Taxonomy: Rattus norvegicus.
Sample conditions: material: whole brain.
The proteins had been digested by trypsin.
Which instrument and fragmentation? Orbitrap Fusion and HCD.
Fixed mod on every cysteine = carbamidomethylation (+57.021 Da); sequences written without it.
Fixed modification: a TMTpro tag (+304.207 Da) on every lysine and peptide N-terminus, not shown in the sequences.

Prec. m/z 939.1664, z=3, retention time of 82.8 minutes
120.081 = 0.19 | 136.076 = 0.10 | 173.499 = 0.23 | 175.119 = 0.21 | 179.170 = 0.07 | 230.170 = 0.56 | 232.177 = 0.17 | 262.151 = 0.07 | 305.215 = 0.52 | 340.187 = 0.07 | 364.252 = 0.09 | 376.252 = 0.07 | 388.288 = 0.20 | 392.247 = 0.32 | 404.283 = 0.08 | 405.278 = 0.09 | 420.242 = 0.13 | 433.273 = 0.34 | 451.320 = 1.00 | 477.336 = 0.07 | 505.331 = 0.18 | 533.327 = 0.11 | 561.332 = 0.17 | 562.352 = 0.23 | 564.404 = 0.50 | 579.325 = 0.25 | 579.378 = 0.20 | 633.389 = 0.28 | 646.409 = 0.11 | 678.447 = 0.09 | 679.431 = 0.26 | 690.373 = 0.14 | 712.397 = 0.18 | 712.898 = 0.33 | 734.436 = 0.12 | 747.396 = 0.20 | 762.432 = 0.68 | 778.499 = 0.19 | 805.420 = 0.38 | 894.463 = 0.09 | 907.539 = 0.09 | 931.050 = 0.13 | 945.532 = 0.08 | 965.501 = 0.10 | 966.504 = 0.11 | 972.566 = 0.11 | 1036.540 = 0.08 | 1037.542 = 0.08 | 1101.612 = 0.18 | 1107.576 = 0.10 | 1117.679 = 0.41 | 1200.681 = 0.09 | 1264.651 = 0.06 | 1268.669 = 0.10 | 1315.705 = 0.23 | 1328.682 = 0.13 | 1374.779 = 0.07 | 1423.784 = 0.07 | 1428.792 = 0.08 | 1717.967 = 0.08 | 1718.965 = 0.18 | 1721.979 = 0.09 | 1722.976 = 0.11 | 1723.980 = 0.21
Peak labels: Imm-F 120.081, y1 175.119, y2 262.151, tag ion 305.215, a1 405.278, b1 433.273, b2 561.332, y5 579.325, b3 690.373, y10(2+) 712.397, b4 747.396, y7 805.420, b5 894.463, b6 965.501, b6 13C 966.504, b7 1036.540, b7 13C 1037.542, b8 1107.576, b19-H2O(2+) 1268.669, y10 1423.784
Peptide call: QQEGFAAALGDGKEPEGIFSR
ID confidence: 0.99
Not ruled out: none
Molecular formula: C112[13C]14H197N29[15N]4O39 | Calculated monoisotopic mass: 2814.4798 Da | Intensity explained: 28% | Cleavages seen: 13 of 20 | From protein: Large ribosomal subunit protein bL20m (Mrpl20, A6IUS6) | Residues: 124-144 | Observed mass: 2814.477 Da
Probable co-eluting peptide: SLGAEPLEVDLK, 2+, precursor 940.05. Ions: y1 451.320, b2 505.331, b3 562.352, y2 564.404, b4 633.389, y3 679.431, b5 762.432, y4 778.499, y5 907.539, b7 972.566, b8 1101.612, y7 1117.679, b9 1200.681, b10 1315.705, y10 1374.779, b11 1428.792